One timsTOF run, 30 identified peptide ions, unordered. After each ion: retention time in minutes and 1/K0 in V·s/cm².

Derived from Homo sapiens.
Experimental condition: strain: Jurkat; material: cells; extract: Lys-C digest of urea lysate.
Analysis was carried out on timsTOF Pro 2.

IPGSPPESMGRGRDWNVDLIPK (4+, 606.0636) RT 33.1 min; 1/K0 = 0.900
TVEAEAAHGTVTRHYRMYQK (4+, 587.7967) RT 18.6 min; 1/K0 = 0.825
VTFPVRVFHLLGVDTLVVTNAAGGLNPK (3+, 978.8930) RT 47.9 min; 1/K0 = 1.184
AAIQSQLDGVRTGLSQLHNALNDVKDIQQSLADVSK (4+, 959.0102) RT 47.6 min; 1/K0 = 1.116
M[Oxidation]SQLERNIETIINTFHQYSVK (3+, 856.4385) RT 48.1 min; 1/K0 = 1.031
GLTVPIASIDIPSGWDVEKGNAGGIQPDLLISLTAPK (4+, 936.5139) RT 51.6 min; 1/K0 = 1.149
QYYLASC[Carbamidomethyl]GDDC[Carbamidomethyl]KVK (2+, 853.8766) RT 22.7 min; 1/K0 = 1.088
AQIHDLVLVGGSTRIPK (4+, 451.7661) RT 29.6 min; 1/K0 = 0.795
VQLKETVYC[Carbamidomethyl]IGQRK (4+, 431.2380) RT 24.4 min; 1/K0 = 0.745
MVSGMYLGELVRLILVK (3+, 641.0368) RT 55.1 min; 1/K0 = 0.891
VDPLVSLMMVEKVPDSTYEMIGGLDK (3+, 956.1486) RT 51.2 min; 1/K0 = 1.122
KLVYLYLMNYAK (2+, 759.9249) RT 38.7 min; 1/K0 = 1.046
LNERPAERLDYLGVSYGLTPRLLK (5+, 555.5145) RT 36.6 min; 1/K0 = 0.877
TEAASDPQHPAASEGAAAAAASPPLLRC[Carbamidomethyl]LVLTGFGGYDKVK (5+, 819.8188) RT 42.6 min; 1/K0 = 1.060
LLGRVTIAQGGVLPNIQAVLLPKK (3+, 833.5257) RT 42.2 min; 1/K0 = 1.029
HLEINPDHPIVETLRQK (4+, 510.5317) RT 27.1 min; 1/K0 = 0.828
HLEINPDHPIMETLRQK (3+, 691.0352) RT 33.8 min; 1/K0 = 0.933
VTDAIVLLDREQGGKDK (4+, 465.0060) RT 28.1 min; 1/K0 = 0.754
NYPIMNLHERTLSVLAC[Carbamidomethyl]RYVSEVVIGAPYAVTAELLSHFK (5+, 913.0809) RT 55.8 min; 1/K0 = 1.091
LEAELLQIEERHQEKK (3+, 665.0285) RT 26.0 min; 1/K0 = 0.903
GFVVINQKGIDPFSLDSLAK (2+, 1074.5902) RT 42.9 min; 1/K0 = 1.248
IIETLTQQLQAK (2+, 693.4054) RT 31.5 min; 1/K0 = 0.993
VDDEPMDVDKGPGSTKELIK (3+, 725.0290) RT 26.0 min; 1/K0 = 0.948
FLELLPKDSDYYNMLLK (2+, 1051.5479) RT 44.6 min; 1/K0 = 1.229
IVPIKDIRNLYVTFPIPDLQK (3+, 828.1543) RT 43.6 min; 1/K0 = 1.000
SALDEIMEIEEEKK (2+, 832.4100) RT 37.5 min; 1/K0 = 1.075
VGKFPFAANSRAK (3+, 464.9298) RT 22.1 min; 1/K0 = 0.799
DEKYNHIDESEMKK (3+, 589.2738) RT 17.5 min; 1/K0 = 0.824
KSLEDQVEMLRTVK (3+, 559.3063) RT 29.7 min; 1/K0 = 0.829
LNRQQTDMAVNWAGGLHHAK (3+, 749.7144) RT 25.9 min; 1/K0 = 0.988